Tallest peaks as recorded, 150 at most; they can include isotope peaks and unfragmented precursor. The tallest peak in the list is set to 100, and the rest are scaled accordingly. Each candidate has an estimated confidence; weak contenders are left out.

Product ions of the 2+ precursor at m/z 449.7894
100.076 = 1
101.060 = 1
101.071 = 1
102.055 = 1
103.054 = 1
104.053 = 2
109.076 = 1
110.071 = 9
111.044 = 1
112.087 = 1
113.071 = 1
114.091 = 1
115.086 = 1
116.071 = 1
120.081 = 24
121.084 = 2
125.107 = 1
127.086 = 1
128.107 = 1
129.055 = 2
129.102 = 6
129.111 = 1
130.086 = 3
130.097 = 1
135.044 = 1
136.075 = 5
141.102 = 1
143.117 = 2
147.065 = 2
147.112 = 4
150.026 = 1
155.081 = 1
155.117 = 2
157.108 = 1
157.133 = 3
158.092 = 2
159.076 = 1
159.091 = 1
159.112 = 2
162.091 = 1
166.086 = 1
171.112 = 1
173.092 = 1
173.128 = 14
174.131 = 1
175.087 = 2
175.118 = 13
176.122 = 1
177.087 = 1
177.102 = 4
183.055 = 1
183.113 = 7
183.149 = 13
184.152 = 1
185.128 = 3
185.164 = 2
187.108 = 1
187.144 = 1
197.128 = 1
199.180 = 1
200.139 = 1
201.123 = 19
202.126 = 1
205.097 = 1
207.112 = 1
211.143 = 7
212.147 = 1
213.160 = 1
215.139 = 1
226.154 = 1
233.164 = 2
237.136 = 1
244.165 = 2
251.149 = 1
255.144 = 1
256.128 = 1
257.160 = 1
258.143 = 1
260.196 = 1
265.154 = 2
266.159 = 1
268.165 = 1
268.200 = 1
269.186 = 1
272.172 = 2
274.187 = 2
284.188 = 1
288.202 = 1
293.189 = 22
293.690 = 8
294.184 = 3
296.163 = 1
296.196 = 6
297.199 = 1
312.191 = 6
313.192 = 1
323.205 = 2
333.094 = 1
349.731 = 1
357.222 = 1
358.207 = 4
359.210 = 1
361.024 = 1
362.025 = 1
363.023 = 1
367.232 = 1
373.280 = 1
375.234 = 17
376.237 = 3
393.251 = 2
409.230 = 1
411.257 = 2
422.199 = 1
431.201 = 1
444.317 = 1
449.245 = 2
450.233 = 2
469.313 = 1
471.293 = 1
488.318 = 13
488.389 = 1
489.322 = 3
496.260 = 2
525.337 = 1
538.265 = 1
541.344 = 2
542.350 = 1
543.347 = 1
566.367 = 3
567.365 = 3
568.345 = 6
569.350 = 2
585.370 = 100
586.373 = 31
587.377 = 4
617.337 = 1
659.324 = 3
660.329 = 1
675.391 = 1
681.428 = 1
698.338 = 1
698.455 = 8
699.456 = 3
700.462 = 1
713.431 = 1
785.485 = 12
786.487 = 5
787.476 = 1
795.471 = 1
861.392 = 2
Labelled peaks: 585.370 [y5], 586.373 [y5 M+1], 293.189 [y5^2], 201.123 [b2], 375.234 [y3], 173.128 [a2], 183.149 [internal-IP-28], 175.118 [y1], 488.318 [y4], 785.485 [y7], 698.455 [y6], 293.690 [y5^2 M+1], 183.113 [b2-18], 211.143 [internal-IP], 568.345 [y5-17], 312.191 [internal-PIT], 296.196 [b3-18], 786.487 [y7 M+1], 358.207 [y3-17], 587.377 [y5 M+2], 567.365 [y5-18], 376.237 [y3 M+1], 489.322 [y4 M+1], 699.456 [y6 M+1], 158.092 [y1-17], 274.187 [y2], 411.257 [b4], 569.350 [y5-17 M+1], 257.160 [y2-17], 184.152 [internal-IP-28 M+1], 174.131 [a2 M+1], 187.144 [internal-IT-28], 313.192 [internal-PIT M+1], 215.139 [internal-IT], 112.087 [imm. R-17], 349.731 [y6^2], 202.126 [b2 M+1], 157.108 [y1-18], 197.128 [internal-IT-18], 297.199 [b3-18 M+1], 212.147 [internal-IP M+1], 471.293 [y4-17], 176.122 [y1 M+1], 681.428 [y6-17], 359.210 [y3-17 M+1], 357.222 [y3-18], 700.462 [y6 M+2]
Proposed peptide: LSIPITVR
Posterior probability: 99%
Mods: none | Elemental formula: C41H75N11O11 | Theoretical neutral mass: 897.5648 Da | Precursor error: -0.6 ppm | Backbone bonds with an ion: 7 of 7 | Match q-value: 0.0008 | Source protein: DNA replication licensing factor Mcm5 (Mcm5, Q9VGW6)

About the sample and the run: This one is from Drosophila melanogaster. Proteins were digested with trypsin. Acquired on Q Exactive with HCD.